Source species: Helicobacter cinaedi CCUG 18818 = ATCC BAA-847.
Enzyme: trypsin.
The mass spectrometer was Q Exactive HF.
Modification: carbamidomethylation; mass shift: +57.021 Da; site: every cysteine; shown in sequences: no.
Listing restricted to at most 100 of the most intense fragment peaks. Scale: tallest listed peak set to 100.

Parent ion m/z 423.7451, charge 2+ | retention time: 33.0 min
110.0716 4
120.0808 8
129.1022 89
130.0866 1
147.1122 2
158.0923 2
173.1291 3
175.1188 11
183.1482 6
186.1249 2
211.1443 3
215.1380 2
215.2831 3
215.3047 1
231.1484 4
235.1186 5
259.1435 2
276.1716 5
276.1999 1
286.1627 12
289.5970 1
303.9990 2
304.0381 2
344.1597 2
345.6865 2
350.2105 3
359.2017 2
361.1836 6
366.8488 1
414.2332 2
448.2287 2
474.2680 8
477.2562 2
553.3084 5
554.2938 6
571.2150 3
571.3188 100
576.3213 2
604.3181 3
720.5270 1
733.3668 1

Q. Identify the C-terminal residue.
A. Residue: arginine (R).

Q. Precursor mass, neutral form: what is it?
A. First m/z − 1.00728, then × 2: 845.476 Da.

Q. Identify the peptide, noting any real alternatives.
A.
1) FKPLGER (high)

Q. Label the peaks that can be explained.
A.
y5	571.3188
y5^2	286.1627
y1	175.1188
y4	474.2680
immonium F	120.0808
y3	361.1836
y5-NH3	554.2938
PL-CO internal	183.1482
b2	276.1716
y5-H2O	553.3084
y6^2	350.2105
PL internal	211.1443
b2-NH3	259.1435
y3-NH3	344.1597
y1-NH3	158.0923